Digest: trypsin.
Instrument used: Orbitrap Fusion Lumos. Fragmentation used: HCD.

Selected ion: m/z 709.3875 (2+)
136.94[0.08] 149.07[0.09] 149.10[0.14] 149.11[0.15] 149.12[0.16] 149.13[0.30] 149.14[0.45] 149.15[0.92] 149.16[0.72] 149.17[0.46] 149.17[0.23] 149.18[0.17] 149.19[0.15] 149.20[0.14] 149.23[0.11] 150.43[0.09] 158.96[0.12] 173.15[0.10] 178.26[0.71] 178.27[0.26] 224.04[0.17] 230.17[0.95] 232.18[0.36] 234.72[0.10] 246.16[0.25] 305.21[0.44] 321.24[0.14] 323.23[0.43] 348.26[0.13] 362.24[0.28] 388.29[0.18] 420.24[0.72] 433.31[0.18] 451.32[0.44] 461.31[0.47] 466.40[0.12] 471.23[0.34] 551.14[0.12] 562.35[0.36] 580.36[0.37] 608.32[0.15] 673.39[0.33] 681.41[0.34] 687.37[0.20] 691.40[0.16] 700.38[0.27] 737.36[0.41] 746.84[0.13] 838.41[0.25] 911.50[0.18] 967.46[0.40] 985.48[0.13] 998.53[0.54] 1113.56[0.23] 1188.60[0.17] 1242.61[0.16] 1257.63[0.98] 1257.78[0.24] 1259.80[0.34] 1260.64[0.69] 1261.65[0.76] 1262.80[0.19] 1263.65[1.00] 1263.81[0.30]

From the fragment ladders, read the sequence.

The neutral mass calculated from the precursor m/z 709.3875 and charge 2+ is 1416.760 Da.

y ions: C-terminus first, starting mass water plus a proton (19.018):
y1 451.32: +432.30 = K(+304.21)
y2 580.36: +129.04 = E
y3 681.41: +101.05 = T
y5 911.50: +230.09 = maybe E + T, or M + V; order not shown
y6 998.53: +87.03 = S
Beyond the last y ion, up to the whole peptide (MH+): 419.24 = D with the terminal +304.21

The b ladder begins at 1.007 (a proton) and is read from the N-terminus:
b1 420.24: +419.23 = D with the terminal +304.21
b3 608.32: +188.08 = maybe G + M, or S + T; order not shown
b4 737.36: +129.04 = E
b5 838.41: +101.05 = T
b6 967.46: +129.05 = E
Whole peptide (MH+, less water) minus the last b ion: 432.30 = K(+304.21)

Joining the ladders at b 608.32 and y 911.50: 101.04 = T

Record: peptide [TMTpro]-DSTETEK[TMTpro], matched; mass 1416.759 Da, calculated.

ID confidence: 99%
Ion assignments: 305.21 = intact tag | 420.24 = b1 | 433.31 = y1-H2O | 451.32 = y1 | 562.35 = y2-H2O | 580.36 = y2 | 608.32 = b3 | 681.41 = y3 | 700.38 = prec-H2O^2 | 737.36 = b4 | 838.41 = b5 | 911.50 = y5 | 967.46 = b6 | 998.53 = y6